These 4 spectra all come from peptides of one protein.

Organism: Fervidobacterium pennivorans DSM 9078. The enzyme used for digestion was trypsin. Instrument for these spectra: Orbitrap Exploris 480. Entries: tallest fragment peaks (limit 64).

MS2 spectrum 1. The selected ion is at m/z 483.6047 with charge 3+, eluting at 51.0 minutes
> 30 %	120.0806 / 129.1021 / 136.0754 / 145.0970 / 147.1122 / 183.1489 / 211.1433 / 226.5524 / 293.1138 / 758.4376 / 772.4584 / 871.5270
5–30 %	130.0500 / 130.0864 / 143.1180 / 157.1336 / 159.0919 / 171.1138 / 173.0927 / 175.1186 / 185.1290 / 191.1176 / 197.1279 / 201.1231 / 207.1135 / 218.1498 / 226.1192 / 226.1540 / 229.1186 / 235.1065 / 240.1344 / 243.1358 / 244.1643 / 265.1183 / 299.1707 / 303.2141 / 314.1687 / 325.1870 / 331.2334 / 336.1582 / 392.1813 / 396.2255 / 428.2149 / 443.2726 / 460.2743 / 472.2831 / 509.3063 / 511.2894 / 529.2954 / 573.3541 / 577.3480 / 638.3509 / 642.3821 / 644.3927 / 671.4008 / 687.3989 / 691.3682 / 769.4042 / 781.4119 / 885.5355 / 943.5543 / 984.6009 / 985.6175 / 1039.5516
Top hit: TAYEVLTGEKLPK (confidence 0.99)
Marked peaks: 129.1021 = y_1-H2O, 130.0864 = y_1-NH3, 136.0754 = imm(Y), 145.0970 = a_2, 147.1122 = y_1, 173.0927 = b_2, 226.1540 = y_2-H2O, 244.1643 = y_2, 336.1582 = b_3, 392.1813 = YEV internal, 443.2726 = y_8++, 671.4008 = y_6, 772.4584 = y_7, 885.5355 = y_8, 984.6009 = y_9

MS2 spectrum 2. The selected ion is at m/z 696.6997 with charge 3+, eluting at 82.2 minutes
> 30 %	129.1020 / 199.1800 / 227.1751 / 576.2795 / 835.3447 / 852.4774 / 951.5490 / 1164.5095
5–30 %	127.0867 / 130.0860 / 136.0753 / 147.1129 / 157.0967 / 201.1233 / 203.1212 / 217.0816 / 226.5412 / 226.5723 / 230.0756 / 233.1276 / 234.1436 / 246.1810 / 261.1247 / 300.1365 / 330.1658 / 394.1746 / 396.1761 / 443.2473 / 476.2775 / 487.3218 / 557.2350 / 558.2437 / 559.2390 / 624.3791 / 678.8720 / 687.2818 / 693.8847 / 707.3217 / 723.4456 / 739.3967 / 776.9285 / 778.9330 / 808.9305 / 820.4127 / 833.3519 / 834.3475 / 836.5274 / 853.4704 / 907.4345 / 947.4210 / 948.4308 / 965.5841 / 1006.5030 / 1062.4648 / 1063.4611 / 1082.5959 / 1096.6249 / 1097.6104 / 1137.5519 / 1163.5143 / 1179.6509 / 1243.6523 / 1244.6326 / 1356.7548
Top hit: IGVKPEDIVMVSIMPC(+57.02)TAK (confidence 0.99)
Marked peaks: 129.1020 = y_1-H2O, 130.0860 = y_1-NH3, 147.1129 = y_1, 201.1233 = y_2-NH3, 476.2775 = b_9++, 576.2795 = y_5, 624.3791 = b_6, 707.3217 = y_6, 739.3967 = b_7, 820.4127 = y_7, 852.4774 = b_8, 907.4345 = y_8, 951.5490 = b_9, 1006.5030 = y_9, 1082.5959 = b_10, 1137.5519 = y_10

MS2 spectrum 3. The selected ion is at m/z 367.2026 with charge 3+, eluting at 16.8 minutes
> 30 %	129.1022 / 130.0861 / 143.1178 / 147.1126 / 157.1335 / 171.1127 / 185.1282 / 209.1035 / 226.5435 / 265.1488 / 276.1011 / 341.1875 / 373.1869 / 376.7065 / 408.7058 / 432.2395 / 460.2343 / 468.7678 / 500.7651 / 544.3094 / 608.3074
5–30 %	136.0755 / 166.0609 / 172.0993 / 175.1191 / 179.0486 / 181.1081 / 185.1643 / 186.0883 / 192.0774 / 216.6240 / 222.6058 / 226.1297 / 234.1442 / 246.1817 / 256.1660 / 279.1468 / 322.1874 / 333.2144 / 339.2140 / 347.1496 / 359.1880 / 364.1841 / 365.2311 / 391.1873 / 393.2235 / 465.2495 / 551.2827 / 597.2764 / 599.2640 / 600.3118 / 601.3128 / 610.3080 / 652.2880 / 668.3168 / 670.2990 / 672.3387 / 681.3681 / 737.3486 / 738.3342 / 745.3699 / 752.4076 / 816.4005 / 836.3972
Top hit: VAIAHGM(+15.99)ASVK (confidence 0.99)
Marked peaks: 129.1022 = y_1-H2O, 130.0861 = y_1-NH3, 143.1178 = a_2, 147.1126 = y_1, 171.1127 = b_2, 246.1817 = y_2, 256.1660 = AIA internal, 276.1011 = GM(+15.99)A internal, 322.1874 = IAH internal, 333.2144 = y_3, 341.1875 = y_7-CH4SO++, 364.1841 = y_7-H2O++, 373.1869 = y_7++, 376.7065 = y_8-CH4SO++, 393.2235 = AIAH internal, 408.7058 = y_8++, 465.2495 = y_9++, 468.7678 = y_10-CH4SO++, 500.7651 = y_10++, 544.3094 = y_6-CH4SO, 551.2827 = y_5, 608.3074 = y_6, 681.3681 = y_7-CH4SO, 745.3699 = y_7, 752.4076 = y_8-CH4SO, 816.4005 = y_8

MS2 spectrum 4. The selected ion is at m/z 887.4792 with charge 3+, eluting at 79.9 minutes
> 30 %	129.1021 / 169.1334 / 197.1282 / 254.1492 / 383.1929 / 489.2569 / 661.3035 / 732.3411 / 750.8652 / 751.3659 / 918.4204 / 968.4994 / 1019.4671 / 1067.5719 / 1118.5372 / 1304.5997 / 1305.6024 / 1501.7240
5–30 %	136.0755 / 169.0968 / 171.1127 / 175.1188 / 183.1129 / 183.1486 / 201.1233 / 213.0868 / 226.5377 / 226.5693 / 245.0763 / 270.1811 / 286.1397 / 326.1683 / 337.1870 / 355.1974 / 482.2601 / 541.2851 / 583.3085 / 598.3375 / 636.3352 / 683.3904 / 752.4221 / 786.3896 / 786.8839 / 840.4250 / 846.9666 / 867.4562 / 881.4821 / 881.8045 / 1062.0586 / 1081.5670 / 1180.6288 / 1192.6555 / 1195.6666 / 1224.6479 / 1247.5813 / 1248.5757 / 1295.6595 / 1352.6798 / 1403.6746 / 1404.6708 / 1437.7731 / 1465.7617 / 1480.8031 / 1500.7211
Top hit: DEITRPQQLVDGIKVTDYVITTR (confidence 0.99)
Marked peaks: 136.0755 = imm(Y), 175.1188 = y_1, 245.0763 = b_2, 286.1397 = DGI internal, 541.2851 = b_9++, 598.3375 = y_10++, 683.3904 = y_12++, 752.4221 = y_6, 840.4250 = b_7, 846.9666 = b_15++, 867.4562 = y_7, 881.4821 = precursor-H2O+++, 881.8045 = precursor-NH3+++, 968.4994 = y_8, 1067.5719 = y_9, 1081.5670 = b_9, 1180.6288 = b_10, 1195.6666 = y_10, 1295.6595 = b_11, 1352.6798 = b_12, 1437.7731 = a_13, 1465.7617 = b_13, 1480.8031 = y_13
Further peaks fit a co-eluting peptide: LSAPVGEVTWAGDWQR (2+), giving 201.1233 = b_2, 489.2569 = y_3, 661.3035 = y_5, 732.3411 = y_6, 918.4204 = y_7, 1019.4671 = y_8, 1118.5372 = y_9, 1247.5813 = y_10, 1304.5997 = y_11, 1403.6746 = y_12, 1500.7211 = y_13

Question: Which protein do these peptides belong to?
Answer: Hydrogenase, Fe-only (Ferpe_0292, H9UA90).

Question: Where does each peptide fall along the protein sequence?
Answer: IGVKPEDIVMVSIMPCTAK (341-359), DEITRPQQLVDGIKVTDYVITTR (361-383), TAYEVLTGEKLPK (431-443), VAIAHGMASVK (469-479).

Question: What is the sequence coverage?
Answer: 66 of 588 amino acid residues (11%).